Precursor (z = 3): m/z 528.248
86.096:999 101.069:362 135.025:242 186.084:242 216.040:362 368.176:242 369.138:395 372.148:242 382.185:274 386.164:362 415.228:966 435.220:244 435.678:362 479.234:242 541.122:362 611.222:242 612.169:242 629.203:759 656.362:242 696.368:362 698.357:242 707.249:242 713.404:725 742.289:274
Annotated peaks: 86.096 -> imm L/I, 101.069 -> imm Q, 186.084 -> b2, 216.040 -> imm Y(ph), 369.138 -> b4-NH3, 386.164 -> b4, 415.228 -> y4, 612.169 -> b5-NH3, 629.203 -> b5, 656.362 -> y6, 696.368 -> y7-NH3, 713.404 -> y7, 742.289 -> b6
Best match: ANEAY[Phospho]LQGQLGNPK (prob. 99%)
Theoretical neutral mass: 1581.7188 Da | Bonds covered: 7 of 13 | Residues the ladder does not order: A1-N2, E3-A4, Q9-L10, G11-K14

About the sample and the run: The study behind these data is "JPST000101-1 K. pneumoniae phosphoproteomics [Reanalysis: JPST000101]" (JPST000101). Derived from Klebsiella pneumoniae. Sample conditions: extract: phosphopeptide enrichment. The proteins were cleaved with trypsin. Note that the instrument was TripleTOF 5600.